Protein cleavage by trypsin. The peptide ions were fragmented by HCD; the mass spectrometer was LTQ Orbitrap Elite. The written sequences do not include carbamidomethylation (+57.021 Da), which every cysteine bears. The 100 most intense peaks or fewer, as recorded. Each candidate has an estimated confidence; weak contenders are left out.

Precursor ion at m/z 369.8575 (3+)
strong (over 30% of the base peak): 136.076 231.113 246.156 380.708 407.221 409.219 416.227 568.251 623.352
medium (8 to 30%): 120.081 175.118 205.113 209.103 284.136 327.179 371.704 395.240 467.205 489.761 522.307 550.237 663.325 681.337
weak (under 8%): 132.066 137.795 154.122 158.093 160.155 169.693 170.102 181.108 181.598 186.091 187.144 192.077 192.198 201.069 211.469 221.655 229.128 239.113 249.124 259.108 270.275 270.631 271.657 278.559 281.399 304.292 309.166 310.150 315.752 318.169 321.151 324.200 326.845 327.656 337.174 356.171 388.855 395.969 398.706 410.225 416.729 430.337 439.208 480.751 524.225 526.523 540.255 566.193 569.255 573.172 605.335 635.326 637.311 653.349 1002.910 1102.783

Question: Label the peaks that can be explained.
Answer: 175.118: y1 +R, 246.156: y2 +A, 409.219: y3 +Y, 205.113: y3(2+), 522.307: y4 +L, 623.352: y5 +T, 380.708: y6(2+) +H, 416.227: y7(2+) +A, 489.761: y8(2+) +F, 326.845: y8(3+), 158.093: y1-NH3, 229.128: y2-NH3, 605.335: y5-H2O, 371.704: y6-H2O(2+), 407.221: y7-H2O(2+), 480.751: y8-H2O(2+), 259.108: b2-H2O, 467.205: b4-H2O, 568.251: b5-H2O, 681.337: b6-H2O, 249.124: a2, 181.108: internal-AH-CO, 209.103: internal-AH, 239.113: internal-HT, 310.150: internal-AHT, 356.171: internal-FAH, 120.081: F immonium, 136.076: Y immonium, 410.225: y3+i, 416.729: y7(2+)+i, 569.255: b5-H2O+i

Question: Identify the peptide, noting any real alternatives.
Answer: {"EFAHTLYAR": "very strong"}